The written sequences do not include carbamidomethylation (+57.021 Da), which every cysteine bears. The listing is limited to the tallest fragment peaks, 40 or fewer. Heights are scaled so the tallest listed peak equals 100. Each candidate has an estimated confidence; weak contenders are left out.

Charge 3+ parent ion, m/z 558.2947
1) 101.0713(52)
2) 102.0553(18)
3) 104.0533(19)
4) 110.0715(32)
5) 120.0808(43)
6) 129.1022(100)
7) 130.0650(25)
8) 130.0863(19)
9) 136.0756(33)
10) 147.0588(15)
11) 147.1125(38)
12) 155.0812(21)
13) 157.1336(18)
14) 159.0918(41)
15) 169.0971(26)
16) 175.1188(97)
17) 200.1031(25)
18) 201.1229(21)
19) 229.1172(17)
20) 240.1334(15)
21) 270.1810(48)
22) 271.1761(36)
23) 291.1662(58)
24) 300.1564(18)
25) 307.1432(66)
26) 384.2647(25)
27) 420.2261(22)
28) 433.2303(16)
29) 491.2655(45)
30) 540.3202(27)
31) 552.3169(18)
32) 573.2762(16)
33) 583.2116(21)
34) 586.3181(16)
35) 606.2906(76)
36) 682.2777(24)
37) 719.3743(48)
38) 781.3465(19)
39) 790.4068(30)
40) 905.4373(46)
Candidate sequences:
* QKLAQAQDALDALCK (99%)
Mods: only the fixed ones; Chemical formula: C70H121N21O24S; Theoretical neutral mass: 1671.8614 Da; Matched intensity: 48%; Bond coverage: 8 of 14; Source protein: Tektin-2 (TEKT2, Q9UIF3); Residues whose order the peaks leave open: Q1-Q7
Ions assigned: 147.1125: y(1), 307.1432: y(2), 420.2261: y(3), 491.2655: y(4), 606.2906: y(5), 719.3743: y(6), 790.4068: y(7), 905.4373: y(8), 129.1022: y(1)-H2O, 130.0863: y(1)-NH3, 240.1334: b(2)-NH3, 120.0808: b(2)-H2O++, 552.3169: b(5)-NH3, 433.2303: b(8)-H2O++, 101.0713: a(1), 300.1564: internal DAL

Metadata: Derived from Homo sapiens. Sample details: material: ejaculated spermatozoa. The protease used was trypsin. Precursors were fragmented using HCD.